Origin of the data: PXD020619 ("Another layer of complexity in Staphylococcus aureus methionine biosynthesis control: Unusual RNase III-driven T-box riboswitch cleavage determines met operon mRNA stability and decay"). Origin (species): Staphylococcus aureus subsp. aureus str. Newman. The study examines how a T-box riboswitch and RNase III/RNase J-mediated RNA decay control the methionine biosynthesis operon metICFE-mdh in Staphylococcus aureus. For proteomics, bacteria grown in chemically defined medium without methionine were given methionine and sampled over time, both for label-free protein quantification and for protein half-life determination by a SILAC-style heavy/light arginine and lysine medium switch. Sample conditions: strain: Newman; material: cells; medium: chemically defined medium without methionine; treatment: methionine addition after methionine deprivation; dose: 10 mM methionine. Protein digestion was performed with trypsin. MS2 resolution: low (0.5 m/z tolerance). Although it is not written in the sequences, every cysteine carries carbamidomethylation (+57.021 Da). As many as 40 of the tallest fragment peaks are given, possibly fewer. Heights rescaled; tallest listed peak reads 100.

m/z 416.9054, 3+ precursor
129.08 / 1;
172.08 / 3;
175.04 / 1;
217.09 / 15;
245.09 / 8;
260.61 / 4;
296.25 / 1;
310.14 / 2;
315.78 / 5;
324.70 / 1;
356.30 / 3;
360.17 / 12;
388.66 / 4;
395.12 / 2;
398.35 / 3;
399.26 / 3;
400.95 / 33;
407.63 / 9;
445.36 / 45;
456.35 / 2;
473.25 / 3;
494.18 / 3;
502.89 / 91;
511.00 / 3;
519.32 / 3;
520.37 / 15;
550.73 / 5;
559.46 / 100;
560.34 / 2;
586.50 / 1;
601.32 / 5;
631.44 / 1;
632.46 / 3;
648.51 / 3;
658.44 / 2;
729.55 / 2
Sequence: MLDLKQPIYK (prob. 0.99)
Modifications: none
Theoretical neutral mass: 1247.6948 Da
Mass error: -0.3 ppm
Bond coverage: 7 of 9
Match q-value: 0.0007
Organism: Staphylococcus aureus
Peaks accounted for: a2+ (217.09), b2+ (245.09), y4++ (260.61), y2+ (310.14), b6-H2O++ (356.30), b3+ (360.17), y6++ (388.66), y7++ (445.36), b4+ (473.25), y8++ (502.89), y4+ (520.37), y9++ (559.46), b5+ (601.32), y5+ (648.51)